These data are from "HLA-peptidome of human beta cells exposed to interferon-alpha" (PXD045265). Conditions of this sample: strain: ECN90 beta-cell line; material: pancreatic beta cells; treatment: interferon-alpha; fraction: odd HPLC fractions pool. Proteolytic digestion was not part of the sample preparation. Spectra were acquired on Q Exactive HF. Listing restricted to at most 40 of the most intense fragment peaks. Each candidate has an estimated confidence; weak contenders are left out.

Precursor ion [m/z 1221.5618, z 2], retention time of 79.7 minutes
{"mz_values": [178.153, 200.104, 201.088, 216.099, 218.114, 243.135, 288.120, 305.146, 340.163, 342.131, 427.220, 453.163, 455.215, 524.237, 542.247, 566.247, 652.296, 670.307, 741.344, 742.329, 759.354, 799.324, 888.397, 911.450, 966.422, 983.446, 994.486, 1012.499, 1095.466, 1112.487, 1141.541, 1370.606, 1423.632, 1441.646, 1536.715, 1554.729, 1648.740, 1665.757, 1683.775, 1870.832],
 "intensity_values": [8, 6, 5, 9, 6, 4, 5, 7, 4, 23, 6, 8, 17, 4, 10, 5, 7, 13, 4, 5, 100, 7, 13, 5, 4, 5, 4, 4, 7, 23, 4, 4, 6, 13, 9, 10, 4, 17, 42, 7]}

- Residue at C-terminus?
  Alanine (A).

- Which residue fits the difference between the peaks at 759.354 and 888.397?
  Difference 129.043, in line with glutamate (E) (residue mass 129.043).

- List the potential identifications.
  {"ELLSEPNQTENDALEPEDLSQA": "secure, 99%"}

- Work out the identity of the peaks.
  200.104	y2-H2O
201.088	y2-NH3
216.099	int SQ
218.114	y2
243.135	b2
288.120	y3-NH3
305.146	y3
340.163	int PNQ
342.131	int PED
427.220	int LSEP
455.215	int PEDL
542.247	int PEDLS
670.307	int PEDLSQ
741.344	y7-H2O
742.329	y7-NH3
759.354	y7
888.397	y8
911.450	b8
994.486	b9-H2O
1012.499	b9
1141.541	b10
1370.606	b12
1423.632	b13-H2O
1441.646	b13
1536.715	b14-H2O
1554.729	b14
1665.757	b15-H2O
1683.775	b15
1870.832	y17

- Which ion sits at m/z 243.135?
  m/z 243.135 is b2: the first 2 residues (EL), charge 1+.

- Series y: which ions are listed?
  y2, y3, y7, y8 and y17.